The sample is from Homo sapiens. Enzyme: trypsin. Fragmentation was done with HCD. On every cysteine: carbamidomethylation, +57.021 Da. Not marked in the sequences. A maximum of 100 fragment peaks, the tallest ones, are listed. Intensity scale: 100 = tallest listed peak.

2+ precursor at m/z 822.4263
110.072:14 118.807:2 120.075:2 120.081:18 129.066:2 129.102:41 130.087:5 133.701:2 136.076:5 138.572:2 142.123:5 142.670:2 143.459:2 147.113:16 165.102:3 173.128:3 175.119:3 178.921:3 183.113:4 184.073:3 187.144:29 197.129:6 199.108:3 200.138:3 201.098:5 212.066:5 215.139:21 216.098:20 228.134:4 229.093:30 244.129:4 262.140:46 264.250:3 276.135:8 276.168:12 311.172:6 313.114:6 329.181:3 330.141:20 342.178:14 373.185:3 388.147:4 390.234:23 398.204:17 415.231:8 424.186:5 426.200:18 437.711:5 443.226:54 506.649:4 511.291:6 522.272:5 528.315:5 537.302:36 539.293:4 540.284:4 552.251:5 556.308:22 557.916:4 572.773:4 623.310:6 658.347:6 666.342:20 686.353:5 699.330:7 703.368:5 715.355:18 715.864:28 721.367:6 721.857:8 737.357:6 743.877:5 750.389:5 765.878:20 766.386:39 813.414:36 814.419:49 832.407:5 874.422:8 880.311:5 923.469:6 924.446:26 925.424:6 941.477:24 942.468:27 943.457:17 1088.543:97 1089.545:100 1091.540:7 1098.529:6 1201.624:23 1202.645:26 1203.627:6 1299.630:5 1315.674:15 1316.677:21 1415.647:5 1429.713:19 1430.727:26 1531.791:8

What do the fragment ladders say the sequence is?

Precursor (2+) at m/z 822.4263: neutral mass 1642.838 Da.

The y ladder begins at 19.018 (water plus a proton) and is read from the C-terminus:
y1 147.113: +128.095 = K
y2 262.140: +115.027 = D
y3 390.234: +128.094 = K
y4 537.302: +147.068 = F
y5 666.342: +129.040 = E
y6 813.414: +147.072 = F
y7 941.477: +128.063 = Q
y8 1088.543: +147.066 = F
y9 1201.624: +113.081 = L/I
y10 1315.674: +114.050 = N
y11 1429.713: +114.039 = N
What remains between the final y ion and the whole peptide (MH+)? 214.13 = a gap consistent with L/I + T

b series | from N-terminus | start H+ (1.007):
b2 215.139: +214.132 = a gap consistent with L/I + T
b3 329.181: +114.042 = N
b4 443.226: +114.045 = N
b5 556.308: +113.082 = L/I
b6 703.368: +147.060 = F

Partial sequence: (214.132 Da)NNLFQFEFKDK. Mass does not tell L from I, so L stands for either.

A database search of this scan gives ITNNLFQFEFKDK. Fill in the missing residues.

IT accounts for the 214.132 gap (calc. 214.132).
The whole peptide comes to 1642.836 Da, against 1642.838 measured.

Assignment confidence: confident
Fragment ions: Imm-F (120.081); y1-H2O+ (129.102); y1-NH3+ (130.087); y1+ (147.113); a2+ (187.144); b2-H2O+ (197.129); NL-CO internal (200.138); NN-CO internal (201.098); b2+ (215.139); TN internal (216.098); NL internal (228.134); NN internal (229.093); y2-H2O+ (244.129); y2+ (262.140); FQ internal (276.135); FK internal (276.168); b3-H2O+ (311.172); b3+ (329.181); TNN internal (330.141); NNL internal (342.178); y3+ (390.234); y6-H2O++ (398.204); a4+ (415.231); FEF internal (424.186); b4-NH3+ (426.200); b4+ (443.226); a5+ (528.315); y4+ (537.302); b5+ (556.308); y10++ (658.347); y5+ (666.342); b6-NH3+ (686.353); b6+ (703.368); y11++ (715.355); y12++ (765.878); y6+ (813.414); b7-NH3+ (814.419); y7-H2O+ (923.469); y7-NH3+ (924.446); y7+ (941.477); y8+ (1088.543); b9-H2O+ (1089.545); y9+ (1201.624); y10+ (1315.674); y10+ M+1 (1316.677); y11+ (1429.713); y11+ M+1 (1430.727)